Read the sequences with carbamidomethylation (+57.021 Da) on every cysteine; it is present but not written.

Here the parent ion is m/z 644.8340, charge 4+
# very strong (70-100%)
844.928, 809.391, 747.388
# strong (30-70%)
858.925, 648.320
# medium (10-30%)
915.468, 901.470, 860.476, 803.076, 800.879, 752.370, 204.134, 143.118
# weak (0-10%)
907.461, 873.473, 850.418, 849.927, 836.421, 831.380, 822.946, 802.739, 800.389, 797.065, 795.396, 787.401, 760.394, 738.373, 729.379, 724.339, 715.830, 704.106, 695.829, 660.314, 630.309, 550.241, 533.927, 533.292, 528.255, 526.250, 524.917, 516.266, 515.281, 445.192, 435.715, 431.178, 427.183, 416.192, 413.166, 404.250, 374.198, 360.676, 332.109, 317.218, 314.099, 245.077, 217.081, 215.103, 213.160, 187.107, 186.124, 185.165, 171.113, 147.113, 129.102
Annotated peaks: y_1 at 147.113, y_2 at 204.134, y_3 at 317.218, y_4 at 404.250, y_5 at 533.292, y_6 at 648.320, y_7 at 747.388, y_7 2+ at 374.198, y_8 at 860.476, y_15 2+ at 822.946, y_16 2+ at 873.473, y_21 3+ at 802.739, b_2 at 171.113, b_7 at 831.380, b_7 2+ at 416.192, b_12 2+ at 695.829, b_13 2+ at 752.370, b_14 2+ at 809.391, b_15 2+ at 858.925, b_16 2+ at 915.468, y_1-H2O at 129.102, y_2-H2O at 186.124, y_2-NH3 at 187.107, y_5-H2O at 515.281, y_5-NH3 at 516.266, y_6-H2O at 630.309, y_7-H2O at 729.379, b_14-H2O 2+ at 800.389, b_14-NH3 2+ at 800.879, b_15-H2O 2+ at 849.927, b_15-NH3 2+ at 850.418, a_2 at 143.118, int(VI-CO) at 185.165, int(VI) at 213.160, int(VD) at 215.103, int(ES) at 217.081, int(DE) at 245.077, int(DES-H2O) at 314.099, int(DES) at 332.109, int(VDES) at 431.178, int(DESL) at 445.192, y_21 3+ isotope at 803.076
Peptide call: AVERCSQTNSRTLNVIVDESLGK - 0.99
Elemental formula: C105H182N34O39S
Mass error: +1.7 ppm
Bonds covered: 14 of 22
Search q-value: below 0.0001
Source protein: Serine/threonine-protein kinase TOR (LOC113507623, A0A7E5WZH8)
Stretches of unproven order: A1-V2, E3-Q7, N9-T12

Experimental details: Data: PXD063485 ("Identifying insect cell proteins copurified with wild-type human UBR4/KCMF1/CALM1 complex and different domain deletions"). Sample species: Trichoplusia ni. Experimental condition: strain: High Five cells; material: purified recombinant human UBR4/KCMF1/CALM1 complex with copurified insect proteins; extract: HisTrap affinity and size-exclusion purification. The proteins underwent trypsin digestion. Spectra from Orbitrap Exploris 480, fragmentation method HCD.